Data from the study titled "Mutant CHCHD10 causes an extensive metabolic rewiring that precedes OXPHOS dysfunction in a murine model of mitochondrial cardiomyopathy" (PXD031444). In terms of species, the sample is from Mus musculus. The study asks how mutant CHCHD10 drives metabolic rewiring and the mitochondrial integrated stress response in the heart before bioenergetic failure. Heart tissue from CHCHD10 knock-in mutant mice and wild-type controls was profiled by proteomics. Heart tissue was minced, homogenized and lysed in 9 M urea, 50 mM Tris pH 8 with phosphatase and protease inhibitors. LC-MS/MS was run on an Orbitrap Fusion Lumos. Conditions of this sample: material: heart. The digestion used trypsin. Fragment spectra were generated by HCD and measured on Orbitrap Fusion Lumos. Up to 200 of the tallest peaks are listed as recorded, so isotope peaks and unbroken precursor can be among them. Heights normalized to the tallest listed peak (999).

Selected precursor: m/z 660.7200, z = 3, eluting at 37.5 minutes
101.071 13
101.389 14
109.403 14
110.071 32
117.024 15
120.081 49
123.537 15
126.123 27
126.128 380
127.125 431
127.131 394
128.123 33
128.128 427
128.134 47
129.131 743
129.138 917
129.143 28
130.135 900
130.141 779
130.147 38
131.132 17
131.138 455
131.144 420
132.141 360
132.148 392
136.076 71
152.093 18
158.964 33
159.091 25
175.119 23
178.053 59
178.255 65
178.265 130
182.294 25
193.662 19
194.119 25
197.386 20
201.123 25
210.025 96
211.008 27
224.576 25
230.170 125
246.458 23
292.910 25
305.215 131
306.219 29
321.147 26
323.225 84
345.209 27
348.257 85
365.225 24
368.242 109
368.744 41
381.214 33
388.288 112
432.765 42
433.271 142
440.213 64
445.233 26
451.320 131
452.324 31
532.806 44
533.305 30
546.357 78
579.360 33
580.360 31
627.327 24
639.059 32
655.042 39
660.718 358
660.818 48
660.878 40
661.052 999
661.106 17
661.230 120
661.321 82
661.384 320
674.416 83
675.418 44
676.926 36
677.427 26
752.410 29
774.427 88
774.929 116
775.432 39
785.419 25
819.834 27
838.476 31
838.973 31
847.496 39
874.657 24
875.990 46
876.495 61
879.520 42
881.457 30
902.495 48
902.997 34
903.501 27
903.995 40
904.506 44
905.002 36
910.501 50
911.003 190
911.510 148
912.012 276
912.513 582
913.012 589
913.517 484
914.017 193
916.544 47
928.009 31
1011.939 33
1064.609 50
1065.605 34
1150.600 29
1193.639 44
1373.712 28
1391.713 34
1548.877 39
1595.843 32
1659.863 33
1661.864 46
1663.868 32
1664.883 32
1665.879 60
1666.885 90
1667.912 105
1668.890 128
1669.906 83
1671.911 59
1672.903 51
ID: [TMTpro]-QLQLEAEEQRK[TMTpro] (firm)
Mods: a TMTpro tag on the N-terminus and a TMTpro tag on K11
Molecular formula: C73[13C]14H148N20[15N]4O27
Theoretical neutral mass: 1979.1297 Da
Matched intensity: 54%
Cleavages seen: 9 of 10
Protein's organism: Mus musculus
Measured neutral mass: 1979.138 Da
Ion assignments:
Q immonium: 101.07
tag reporter: 126.12
tag reporter: 126.13
tag reporter: 127.13
tag reporter: 127.13
tag reporter: 128.12
tag reporter: 128.13
tag reporter: 128.13
tag reporter: 129.13
tag reporter: 129.14
tag reporter: 129.14
tag reporter: 130.14
tag reporter: 130.14
tag reporter: 130.15
tag reporter: 131.13
tag reporter: 131.14
tag reporter: 131.14
tag reporter: 132.14
tag reporter: 132.15
tag ion: 305.22
tag ion 13C: 306.22
y(3)^2: 368.24
y(3)^2 13C: 368.74
y(4)^2: 432.77
b(1): 433.27
y(1): 451.32
y(1) 13C: 452.32
y(6)^2: 532.81
y(6)^2 13C: 533.31
b(2): 546.36
prec-NH3^3: 655.04
prec^3: 660.72
b(3): 674.42
b(3) 13C: 675.42
y(10)^2: 774.43
y(10)^2 13C: 774.93
y(10)^2 13C2: 775.43
y(4)-NH3: 847.50
b(5): 916.54
y(6): 1064.61
y(6) 13C: 1065.61
y(7): 1193.64
b(9): 1373.71